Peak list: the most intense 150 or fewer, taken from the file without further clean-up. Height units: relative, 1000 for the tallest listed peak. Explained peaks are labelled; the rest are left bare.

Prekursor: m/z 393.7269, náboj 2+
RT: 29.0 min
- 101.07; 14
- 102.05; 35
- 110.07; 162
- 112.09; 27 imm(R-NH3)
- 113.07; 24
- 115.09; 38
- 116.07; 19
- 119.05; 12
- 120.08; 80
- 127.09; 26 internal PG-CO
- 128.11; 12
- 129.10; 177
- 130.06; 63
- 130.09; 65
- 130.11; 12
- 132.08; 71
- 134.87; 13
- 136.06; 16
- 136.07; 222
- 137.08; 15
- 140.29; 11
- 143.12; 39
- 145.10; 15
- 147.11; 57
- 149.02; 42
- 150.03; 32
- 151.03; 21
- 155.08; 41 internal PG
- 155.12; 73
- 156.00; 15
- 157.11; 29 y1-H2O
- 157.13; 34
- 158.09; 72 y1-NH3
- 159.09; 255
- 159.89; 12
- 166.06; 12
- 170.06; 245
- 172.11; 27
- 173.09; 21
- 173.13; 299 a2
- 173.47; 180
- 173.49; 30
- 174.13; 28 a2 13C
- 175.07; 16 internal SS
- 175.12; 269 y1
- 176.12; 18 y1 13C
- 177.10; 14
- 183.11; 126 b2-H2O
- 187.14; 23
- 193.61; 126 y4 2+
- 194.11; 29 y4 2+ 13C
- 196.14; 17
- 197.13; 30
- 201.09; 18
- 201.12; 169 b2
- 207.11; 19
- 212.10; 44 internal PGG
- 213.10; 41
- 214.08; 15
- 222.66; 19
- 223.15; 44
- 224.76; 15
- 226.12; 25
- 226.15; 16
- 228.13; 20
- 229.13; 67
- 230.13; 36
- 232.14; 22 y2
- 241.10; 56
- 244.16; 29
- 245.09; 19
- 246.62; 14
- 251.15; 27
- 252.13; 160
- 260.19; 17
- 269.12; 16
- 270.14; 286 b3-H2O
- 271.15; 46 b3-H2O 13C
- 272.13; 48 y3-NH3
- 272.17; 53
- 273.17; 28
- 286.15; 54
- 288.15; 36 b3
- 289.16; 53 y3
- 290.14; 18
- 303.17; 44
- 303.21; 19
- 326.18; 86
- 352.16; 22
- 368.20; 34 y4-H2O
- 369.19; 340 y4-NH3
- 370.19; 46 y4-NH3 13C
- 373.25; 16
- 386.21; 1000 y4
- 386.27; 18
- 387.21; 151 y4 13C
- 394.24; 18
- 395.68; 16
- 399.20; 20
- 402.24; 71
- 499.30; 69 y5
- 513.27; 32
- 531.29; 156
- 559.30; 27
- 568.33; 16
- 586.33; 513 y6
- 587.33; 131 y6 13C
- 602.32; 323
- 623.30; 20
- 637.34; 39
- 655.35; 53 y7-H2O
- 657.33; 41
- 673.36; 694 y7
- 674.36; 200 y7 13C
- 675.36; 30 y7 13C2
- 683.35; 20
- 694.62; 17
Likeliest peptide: ISSIPGGR, probability 99%
Molecular formula: C33H59N11O11
Monoisotopic mass: 785.4396 Da
Matched intensity: 55%
Bond coverage: 7 of 7
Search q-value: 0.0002
Precursor neutral mass: 785.439 Da

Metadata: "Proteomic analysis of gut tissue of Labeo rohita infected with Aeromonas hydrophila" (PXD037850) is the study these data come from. The sample was prepared from Labeo rohita. Sample details: material: intestine tissue; treatment: vehicle (PBS injection); time: 48 hours post infection. Cleaved with trypsin. The spectra come from Orbitrap Fusion, and fragmentation was by HCD.